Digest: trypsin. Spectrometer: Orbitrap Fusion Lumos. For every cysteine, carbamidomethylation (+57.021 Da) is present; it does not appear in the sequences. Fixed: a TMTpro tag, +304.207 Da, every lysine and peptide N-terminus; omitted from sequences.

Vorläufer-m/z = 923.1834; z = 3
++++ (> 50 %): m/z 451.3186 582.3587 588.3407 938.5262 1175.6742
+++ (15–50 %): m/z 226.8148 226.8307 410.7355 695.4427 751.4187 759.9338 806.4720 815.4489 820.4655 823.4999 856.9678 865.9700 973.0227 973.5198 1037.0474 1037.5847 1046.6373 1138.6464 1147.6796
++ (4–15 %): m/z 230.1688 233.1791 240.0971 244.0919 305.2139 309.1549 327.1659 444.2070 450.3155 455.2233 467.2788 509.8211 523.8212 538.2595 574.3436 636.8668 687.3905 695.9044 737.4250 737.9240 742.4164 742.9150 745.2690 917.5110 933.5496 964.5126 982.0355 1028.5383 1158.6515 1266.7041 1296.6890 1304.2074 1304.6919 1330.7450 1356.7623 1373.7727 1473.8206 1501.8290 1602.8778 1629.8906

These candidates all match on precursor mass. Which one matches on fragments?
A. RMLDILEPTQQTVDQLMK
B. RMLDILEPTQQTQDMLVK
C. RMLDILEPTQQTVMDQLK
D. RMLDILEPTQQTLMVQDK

Selected: A, RMLDILEPTQQTVDQLMK.

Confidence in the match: 99%
Fragment ions:
| m/z | ion |
|---|---|
| 582.3587 | y2 |
| 1175.6742 | b7 |
| 451.3186 | y1 |
| 938.5262 | y5 |
| 588.3407 | b7++ |
| 695.4427 | y3 |
| 815.4489 | b11++ |
| 410.7355 | b4++ |
| 820.4655 | b4 |
| 751.4187 | b10++ |
| 973.5198 | b14++ M+1 |
| 856.9678 | b12-H2O++ |
| 823.4999 | y4 |
| 973.0227 | b14++ |
| 1147.6796 | a7 |
| 806.4720 | y4-NH3 |
| 1046.6373 | b6 |
| 865.9700 | b12++ |
| 1138.6464 | y7 |
| 1037.0474 | b15++ |
| 933.5496 | b5 |
| 455.2233 | internal PTQQ |
| 636.8668 | b8++ |
| 1501.8290 | b10 |
| 964.5126 | b14-NH3++ |
| 687.3905 | b9++ |
| 305.2139 | intact tag |
| 917.5110 | precursor-NH3+++ |
| 1158.6515 | b7-NH3 |
| 523.8212 | b6++ |
| 742.9150 | b10-H2O++ M+1 |
| 1373.7727 | b9 |
| 742.4164 | b10-H2O++ |
| 309.1549 | internal PTQ-H2O |
| 574.3436 | b2-H2O |
| 244.0919 | internal DQ |
| 327.1659 | internal PTQ |
| 444.2070 | internal QTVD |
| 1629.8906 | b11 |
| 1266.7041 | y8 |
| 1028.5383 | b15-NH3++ |
| 467.2788 | b5++ |